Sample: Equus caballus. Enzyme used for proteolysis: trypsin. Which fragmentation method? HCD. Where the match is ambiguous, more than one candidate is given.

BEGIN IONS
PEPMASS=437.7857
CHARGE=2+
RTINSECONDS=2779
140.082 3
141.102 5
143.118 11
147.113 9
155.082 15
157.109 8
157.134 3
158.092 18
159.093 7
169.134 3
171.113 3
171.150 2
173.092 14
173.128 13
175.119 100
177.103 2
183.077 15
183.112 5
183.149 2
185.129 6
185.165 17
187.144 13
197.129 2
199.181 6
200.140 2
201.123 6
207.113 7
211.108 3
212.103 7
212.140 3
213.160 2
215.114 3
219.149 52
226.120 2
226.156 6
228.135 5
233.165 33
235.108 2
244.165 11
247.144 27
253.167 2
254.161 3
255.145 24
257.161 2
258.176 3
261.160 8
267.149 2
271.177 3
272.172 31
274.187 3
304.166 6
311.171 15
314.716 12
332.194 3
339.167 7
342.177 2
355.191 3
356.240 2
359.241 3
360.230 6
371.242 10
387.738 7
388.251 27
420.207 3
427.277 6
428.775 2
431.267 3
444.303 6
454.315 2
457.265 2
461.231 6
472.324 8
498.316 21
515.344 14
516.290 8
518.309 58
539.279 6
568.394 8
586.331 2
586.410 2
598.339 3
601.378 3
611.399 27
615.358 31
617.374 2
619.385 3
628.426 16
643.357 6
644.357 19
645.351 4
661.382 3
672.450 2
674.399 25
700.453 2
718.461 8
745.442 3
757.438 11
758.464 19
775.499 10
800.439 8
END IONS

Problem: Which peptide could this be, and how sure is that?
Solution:
  VFLAIRR [0.98]

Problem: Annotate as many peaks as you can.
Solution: 175.119 -> y1, 444.303 -> y3, 515.344 -> y4, 258.176 -> y4^2+, 628.426 -> y5, 314.716 -> y5^2+, 775.499 -> y6, 388.251 -> y6^2+, 247.144 -> b2, 360.230 -> b3, 431.267 -> b4, 700.453 -> b6, 157.109 -> y1-H2O, 158.092 -> y1-NH3, 427.277 -> y3-NH3, 498.316 -> y4-NH3, 611.399 -> y5-NH3, 758.464 -> y6-NH3, 219.149 -> a2, 454.315 -> int LAIR